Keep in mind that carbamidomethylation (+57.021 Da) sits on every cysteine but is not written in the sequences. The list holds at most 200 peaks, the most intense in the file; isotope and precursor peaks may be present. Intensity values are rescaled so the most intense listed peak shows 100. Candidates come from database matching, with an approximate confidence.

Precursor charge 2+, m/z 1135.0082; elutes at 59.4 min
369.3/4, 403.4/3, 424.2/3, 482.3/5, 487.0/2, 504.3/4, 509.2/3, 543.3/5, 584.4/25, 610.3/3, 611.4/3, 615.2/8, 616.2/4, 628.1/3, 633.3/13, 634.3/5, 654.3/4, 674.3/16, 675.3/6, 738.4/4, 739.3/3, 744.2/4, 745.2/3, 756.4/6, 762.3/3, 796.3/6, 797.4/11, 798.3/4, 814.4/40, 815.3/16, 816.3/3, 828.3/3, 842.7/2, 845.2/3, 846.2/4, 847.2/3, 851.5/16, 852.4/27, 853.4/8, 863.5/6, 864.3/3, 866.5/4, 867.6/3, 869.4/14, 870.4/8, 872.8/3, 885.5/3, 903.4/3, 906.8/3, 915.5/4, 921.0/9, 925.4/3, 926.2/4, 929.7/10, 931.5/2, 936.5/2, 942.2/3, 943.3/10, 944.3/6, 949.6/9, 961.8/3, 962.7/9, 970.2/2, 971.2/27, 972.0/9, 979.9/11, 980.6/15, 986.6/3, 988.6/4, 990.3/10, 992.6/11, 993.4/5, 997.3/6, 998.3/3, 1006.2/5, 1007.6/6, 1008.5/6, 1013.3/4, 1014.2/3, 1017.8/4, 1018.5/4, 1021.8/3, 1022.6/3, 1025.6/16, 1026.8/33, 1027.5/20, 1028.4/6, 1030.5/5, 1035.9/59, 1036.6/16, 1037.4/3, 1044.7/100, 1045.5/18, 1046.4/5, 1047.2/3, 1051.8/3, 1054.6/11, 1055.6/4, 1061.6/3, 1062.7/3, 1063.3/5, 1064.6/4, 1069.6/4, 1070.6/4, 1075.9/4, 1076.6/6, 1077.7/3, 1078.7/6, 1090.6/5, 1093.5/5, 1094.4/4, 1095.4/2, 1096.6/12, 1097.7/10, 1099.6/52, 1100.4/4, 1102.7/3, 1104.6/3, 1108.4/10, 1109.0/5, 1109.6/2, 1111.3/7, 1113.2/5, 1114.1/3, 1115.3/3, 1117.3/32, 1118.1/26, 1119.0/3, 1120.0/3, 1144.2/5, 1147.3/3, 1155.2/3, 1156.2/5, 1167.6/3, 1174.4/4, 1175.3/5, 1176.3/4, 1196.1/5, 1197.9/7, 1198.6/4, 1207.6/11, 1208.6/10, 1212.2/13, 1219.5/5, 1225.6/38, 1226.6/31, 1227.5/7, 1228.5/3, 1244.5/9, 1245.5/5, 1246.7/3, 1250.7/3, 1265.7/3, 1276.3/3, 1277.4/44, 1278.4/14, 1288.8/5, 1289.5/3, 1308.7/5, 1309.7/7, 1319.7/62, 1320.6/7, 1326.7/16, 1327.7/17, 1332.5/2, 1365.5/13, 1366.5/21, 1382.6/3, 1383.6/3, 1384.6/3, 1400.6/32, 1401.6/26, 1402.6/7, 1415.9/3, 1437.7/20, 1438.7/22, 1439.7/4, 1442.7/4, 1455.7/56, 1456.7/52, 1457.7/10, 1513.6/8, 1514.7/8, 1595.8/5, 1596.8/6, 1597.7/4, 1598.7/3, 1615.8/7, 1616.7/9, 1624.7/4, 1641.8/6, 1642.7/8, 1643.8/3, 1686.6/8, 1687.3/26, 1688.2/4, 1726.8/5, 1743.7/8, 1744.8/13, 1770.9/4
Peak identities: 654.3 = y5 | 814.4 = y6 | 943.3 = y7 | 1244.5 = y10 | 1400.6 = y11 | 1513.6 = y12 | 1641.8 = y13 | 756.4 = b6 | 869.4 = b7 | 1025.6 = b8 | 1096.6 = b9 | 1225.6 = b10 | 1326.7 = b11 | 1455.7 = b12 | 1615.8 = b13 | 1044.7 = b17 2+ | 509.2 = y4-NH3 | 796.3 = y6-H2O | 797.4 = y6-NH3 | 925.4 = y7-H2O | 1382.6 = y11-H2O | 1624.7 = y13-NH3 | 482.3 = b4-H2O | 610.3 = b5-H2O | 738.4 = b6-H2O | 851.5 = b7-H2O | 852.4 = b7-NH3 | 1007.6 = b8-H2O | 1008.5 = b8-NH3 | 1207.6 = b10-H2O | 1308.7 = b11-H2O | 1309.7 = b11-NH3 | 1437.7 = b12-H2O | 1438.7 = b12-NH3 | 798.3 = y6-NH3 13C | 815.3 = y6 13C | 853.4 = b7-NH3 13C | 870.4 = b7 13C | 944.3 = y7 13C | 1097.7 = b9 13C | 1226.6 = b10 13C | 1245.5 = y10 13C | 1327.7 = b11 13C | 1401.6 = y11 13C | 1439.7 = b12-NH3 13C | 1456.7 = b12 13C | 1514.7 = y12 13C
Possible peptides:
  EEQLQQIRAETECQNTEY - high, 99%
Molecular formula: C92H145N27O38S | Calculated mass: 2267.9965 Da | Intensity explained: 39% | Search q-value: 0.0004 | Neutral mass: 2268.002 Da | Order taken from the database: E1-Q5, Q14-E17

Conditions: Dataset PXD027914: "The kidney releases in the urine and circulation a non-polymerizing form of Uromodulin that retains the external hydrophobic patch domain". Species: Homo sapiens. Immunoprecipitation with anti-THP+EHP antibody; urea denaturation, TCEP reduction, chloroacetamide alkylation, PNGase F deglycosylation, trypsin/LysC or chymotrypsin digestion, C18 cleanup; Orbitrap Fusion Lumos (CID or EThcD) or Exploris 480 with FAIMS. Recorded for this sample: method: Orbitrap Fusion Lumos, chymotrypsin digest, CID. The sample was digested using chymotrypsin. Fragmentation | CID. Expect fragment mass errors of up to 0.5 m/z.